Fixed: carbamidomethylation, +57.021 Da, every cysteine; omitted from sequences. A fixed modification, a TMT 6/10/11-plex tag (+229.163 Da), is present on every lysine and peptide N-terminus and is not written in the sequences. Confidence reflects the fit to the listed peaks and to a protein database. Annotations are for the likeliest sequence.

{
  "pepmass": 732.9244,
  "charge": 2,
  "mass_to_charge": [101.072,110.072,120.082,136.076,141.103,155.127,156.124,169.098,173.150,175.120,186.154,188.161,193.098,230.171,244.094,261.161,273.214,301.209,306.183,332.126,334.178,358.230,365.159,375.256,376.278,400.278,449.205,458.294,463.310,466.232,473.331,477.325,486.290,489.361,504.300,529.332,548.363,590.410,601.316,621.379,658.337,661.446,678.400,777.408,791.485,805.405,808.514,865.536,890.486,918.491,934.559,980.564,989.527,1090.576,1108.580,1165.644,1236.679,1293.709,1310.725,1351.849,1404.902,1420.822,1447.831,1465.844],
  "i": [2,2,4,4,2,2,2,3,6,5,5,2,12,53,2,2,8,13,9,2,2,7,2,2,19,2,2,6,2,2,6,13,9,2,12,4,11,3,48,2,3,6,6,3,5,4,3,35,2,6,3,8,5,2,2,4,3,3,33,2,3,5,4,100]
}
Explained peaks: 376.278 = y1 | 477.325 = y2 | 301.209 = b1 | 400.278 = b2 | 273.214 = a1 | 473.331 = a3 | 230.171 = cleaved tag
Candidate: AVTWEATTK (90%)
Molecular formula: C61[13C]8H111N13[15N]2O19
Monoisotopic mass: 1463.8390 Da
Mass error: -3.2 ppm
Share of listed intensity explained: 21%
Backbone bonds with an ion: 4 of 8
Protein: FdhF/YdeP family oxidoreductase (cbbB, Q0K1F2)
Residues: 77-85
Species: Cupriavidus necator
Measured neutral mass: 1463.834 Da
Residues the ladder does not order: T3-T7

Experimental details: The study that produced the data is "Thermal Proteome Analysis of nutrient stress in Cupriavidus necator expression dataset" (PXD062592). Sample: Cupriavidus necator H16. Conditions of this sample: strain: H16; material: cells. Peptides were generated by digestion with trypsin. Recorded on Q Exactive. Multiply charged fragments may be listed at their singly charged m/z, since the data were charge-deconvoluted.